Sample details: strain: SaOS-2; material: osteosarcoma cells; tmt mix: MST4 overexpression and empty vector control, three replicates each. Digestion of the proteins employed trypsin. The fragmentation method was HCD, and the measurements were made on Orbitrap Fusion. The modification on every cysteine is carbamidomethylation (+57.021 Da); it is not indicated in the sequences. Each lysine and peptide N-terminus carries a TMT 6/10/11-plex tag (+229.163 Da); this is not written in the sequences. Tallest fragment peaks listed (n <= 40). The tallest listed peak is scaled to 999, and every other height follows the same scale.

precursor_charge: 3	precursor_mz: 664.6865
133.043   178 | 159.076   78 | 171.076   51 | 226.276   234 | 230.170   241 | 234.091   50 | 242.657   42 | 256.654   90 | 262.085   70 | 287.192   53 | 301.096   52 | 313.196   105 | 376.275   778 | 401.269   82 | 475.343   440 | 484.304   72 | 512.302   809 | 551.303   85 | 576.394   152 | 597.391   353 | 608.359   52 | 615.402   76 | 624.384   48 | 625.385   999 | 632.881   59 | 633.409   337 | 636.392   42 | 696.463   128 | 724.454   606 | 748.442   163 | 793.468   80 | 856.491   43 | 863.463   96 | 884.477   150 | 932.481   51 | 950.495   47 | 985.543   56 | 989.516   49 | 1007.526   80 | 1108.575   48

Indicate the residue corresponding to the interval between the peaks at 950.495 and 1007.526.
Peak-to-peak difference 57.031; matches glycine (G), residue mass 57.021.

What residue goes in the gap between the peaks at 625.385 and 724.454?
The gap equals 99.069 and corresponds to valine (V), which has a residue mass of 99.068.

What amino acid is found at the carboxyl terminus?
Lysine (K)

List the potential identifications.
1) GPQLVCTGSDDGTVK [confident]

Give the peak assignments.
625.39 b4
512.30 b3
376.28 y1
724.45 b5
475.34 y2
597.39 a4
633.41 y4
230.17 intact tag
133.04 immonium C(cam)
748.44 y5
576.39 y3
884.48 b6
696.46 a5
863.46 y6
1007.53 y8
159.08 internal-TG
615.40 y4-18
484.30 a3
262.09 internal-CT
985.54 b7
287.19 b1
608.36 b4-17
932.48 y7-18
234.09 internal-CT-28
989.52 y8-18
1108.58 y9
950.50 y7
856.49 a6

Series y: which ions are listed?
y1, y2, y3, y4, y5, y6, y7, y8 and y9.